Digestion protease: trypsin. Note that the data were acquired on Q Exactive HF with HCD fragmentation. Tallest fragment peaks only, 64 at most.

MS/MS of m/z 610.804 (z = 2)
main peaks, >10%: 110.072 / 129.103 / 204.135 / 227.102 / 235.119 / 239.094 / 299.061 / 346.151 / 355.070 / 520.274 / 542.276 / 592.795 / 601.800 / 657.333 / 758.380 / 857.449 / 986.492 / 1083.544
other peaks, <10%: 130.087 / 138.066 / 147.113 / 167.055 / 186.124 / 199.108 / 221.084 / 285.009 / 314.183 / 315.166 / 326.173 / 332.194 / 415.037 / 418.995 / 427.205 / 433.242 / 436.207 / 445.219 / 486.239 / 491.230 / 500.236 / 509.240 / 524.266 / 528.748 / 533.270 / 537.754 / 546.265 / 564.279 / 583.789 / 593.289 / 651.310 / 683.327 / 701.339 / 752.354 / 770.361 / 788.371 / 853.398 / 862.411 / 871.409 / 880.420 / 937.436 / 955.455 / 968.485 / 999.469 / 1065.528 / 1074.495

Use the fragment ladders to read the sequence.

The precursor ion (m/z 610.804, charge 2+) has a neutral mass of 1219.593 Da.

y ladder from the C-terminus, baseline water + proton = 19.018:
y1 147.113: +128.095 = K
y2 204.135: +57.022 = G
y3 332.194: +128.059 = Q
y4 433.242: +101.048 = T
y5 520.274: +87.032 = S
y6 657.333: +137.059 = H
y7 758.380: +101.047 = T
y8 857.449: +99.069 = V
y9 986.492: +129.043 = E
y10 1083.544: +97.052 = P
Between the last y ion and the whole peptide (MH+): 137.06 = H

b ladder (N-terminus first), start = proton (1.007):
b2 235.119: +234.112 = a gap (could be A + Y, or F + S, or H + P, in either order)
b ion 564.279: +329.160 = a gap of unknown composition
b ion 701.339: +137.060 = H
b ion 788.371: +87.032 = S
b ion 1074.495: +286.124 = a gap of unknown composition
Delta mass, final b ion to full peptide (MH+ minus water): 128.10 = K

With a calculated mass of 1219.595 Da, HPEVTHSTQGK is the matched peptide.

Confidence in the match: 99%
Assigned peaks: 110.072 = immonium H, 129.103 = y1-18, 130.087 = y1-17, 147.113 = y1, 186.124 = y2-18, 199.108 = int. PE-28, 204.135 = y2, 227.102 = int. PE, 235.119 = b2, 314.183 = y3-18, 315.166 = y3-17, 326.173 = int. PEV, 332.194 = y3, 346.151 = b3-18, 433.242 = y4, 436.207 = b8-18^2, 500.236 = b9-18^2, 509.240 = b9^2, 520.274 = y5, 528.748 = b10-18^2, 533.270 = y10-18^2, 537.754 = b10^2, 542.276 = y10^2, 546.265 = b5-18, 564.279 = b5, 601.800 = precursor-18^2, 651.310 = int. PEVTHS, 657.333 = y6, 683.327 = b6-18, 701.339 = b6, 758.380 = y7, 770.361 = b7-18, 788.371 = b7, 857.449 = y8, 871.409 = b8-18, 968.485 = y9-18, 986.492 = y9, 999.469 = b9-18, 1065.528 = y10-18, 1074.495 = b10, 1083.544 = y10